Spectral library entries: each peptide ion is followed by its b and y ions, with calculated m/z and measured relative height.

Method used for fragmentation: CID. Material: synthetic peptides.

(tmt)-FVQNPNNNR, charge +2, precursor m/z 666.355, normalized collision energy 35
289.162 4 y2
307.654 2 y5(2+)
377.239 50 b1
403.205 5 y3
428.705 1 y7(2+)
476.307 45 b2
517.248 5 y4
604.366 55 b3
614.300 61 y5
718.409 100 b4
728.343 36 y6
815.461 6 b5
856.402 45 y7
929.504 15 b6
955.470 62 y8
1043.547 13 b7
1157.590 23 b8

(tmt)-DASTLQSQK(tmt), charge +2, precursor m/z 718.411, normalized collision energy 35
345.197 71 b1
376.276 75 y1
416.234 40 b2
416.758 7 y5(2+)
503.266 34 b3
504.334 37 y2
510.798 3 y7(2+)
546.317 9 y8(2+)
591.366 99 y3
604.314 73 b4
832.509 58 y5
845.457 75 b6
932.489 27 b7
933.557 49 y6
1020.589 67 y7
1060.547 30 b8
1091.626 100 y8

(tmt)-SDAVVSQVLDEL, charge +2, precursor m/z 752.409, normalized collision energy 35
261.145 4 y2
376.171 9 y3
432.229 2 b2
489.255 19 y4
503.266 9 b3
588.324 20 y5
602.335 44 b4
701.403 100 b5
716.383 11 y6
788.435 17 b6
803.415 48 y7
902.483 26 y8
916.494 41 b7
1001.551 7 y9
1015.562 54 b8
1128.646 35 b9
1243.673 15 b10

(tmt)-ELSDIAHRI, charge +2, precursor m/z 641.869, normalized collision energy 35
288.203 2 y2
359.213 17 b1
425.262 4 y3
472.297 6 b2
496.299 17 y4
498.272 6 b7(2+)
559.329 13 b3
576.322 83 b8(2+)
609.383 98 y5
674.356 100 b4
724.410 6 y6
787.440 9 b5
811.442 9 y7
858.477 17 b6
924.526 17 y8
995.536 6 b7

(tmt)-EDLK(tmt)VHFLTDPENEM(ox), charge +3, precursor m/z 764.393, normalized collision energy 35
409.139 1 y3
472.794 2 b4(2+)
474.240 4 b2
522.329 3 b5(2+)
590.858 6 b6(2+)
635.234 16 y5
664.392 8 b7(2+)
720.934 11 b8(2+)
750.261 2 y6
771.458 2 b9(2+)
828.972 100 b10(2+)
877.498 1 b11(2+)
909.469 2 y13(2+)
942.019 13 b12(2+)
999.041 12 b13(2+)
1063.562 12 b14(2+)

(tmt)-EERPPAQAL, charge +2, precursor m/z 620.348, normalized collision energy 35
203.139 2 y2
331.198 11 y3
359.213 30 b1
371.208 1 b4(2+)
376.724 2 y7(2+)
402.235 1 y4
419.735 3 b5(2+)
441.246 15 y8(2+)
455.253 12 b6(2+)
488.255 31 b2
499.287 7 y5
519.282 100 b7(2+)
554.801 36 b8(2+)
596.340 81 y6
644.357 34 b3
752.441 29 y7
881.484 42 y8
909.499 6 b6
1037.558 6 b7
1108.595 1 b8

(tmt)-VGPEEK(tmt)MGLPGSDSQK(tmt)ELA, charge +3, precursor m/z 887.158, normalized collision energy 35
329.239 8 b1
549.832 8 b6(2+)
612.355 17 b4
615.352 17 b7(2+)
630.835 25 y10(2+)
643.863 75 b8(2+)
687.377 8 y11(2+)
689.440 17 y4
700.405 100 b9(2+)
741.398 25 b5
748.931 8 b10(2+)
777.442 92 b11(2+)
781.408 42 y13(2+)
817.498 8 y5
820.958 17 b12(2+)
878.471 33 b13(2+)
904.530 58 y6
960.037 25 y14(2+)
1019.557 8 y7
1024.559 17 y15(2+)
1098.656 8 b6
1106.589 8 y8
1137.606 17 y17(2+)
1163.611 8 y9
1166.117 67 y18(2+)
1229.696 8 b7
1260.663 83 y10
1399.802 17 b9
1430.769 58 y12

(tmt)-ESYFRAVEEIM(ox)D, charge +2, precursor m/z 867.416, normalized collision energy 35
281.080 4 y2
359.213 9 b1
394.164 3 y3
446.245 5 b2
492.261 7 b6(2+)
523.207 3 y4
541.795 14 b7(2+)
563.266 1 y9(2+)
606.317 45 b8(2+)
609.308 5 b3
652.249 3 y5
670.838 100 b9(2+)
688.314 1 y11(2+)
727.380 100 b10(2+)
751.318 5 y6
756.377 8 b4
800.898 74 b11(2+)
822.355 8 y7
912.478 9 b5
978.456 3 y8
983.515 4 b6
1082.583 14 b7
1125.525 5 y9
1211.626 9 b8
1288.588 4 y10
1340.668 12 b9
1375.620 11 y11
1453.752 11 b10

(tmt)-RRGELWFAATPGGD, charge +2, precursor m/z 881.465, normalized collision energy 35
345.140 7 y4
588.262 7 y7
599.394 3 b3
623.356 10 b8(2+)
658.875 13 b9(2+)
709.399 20 b10(2+)
728.436 7 b4
735.331 7 y8
757.925 17 b11(2+)
786.436 7 b12(2+)
814.947 100 b13(2+)
841.521 3 b5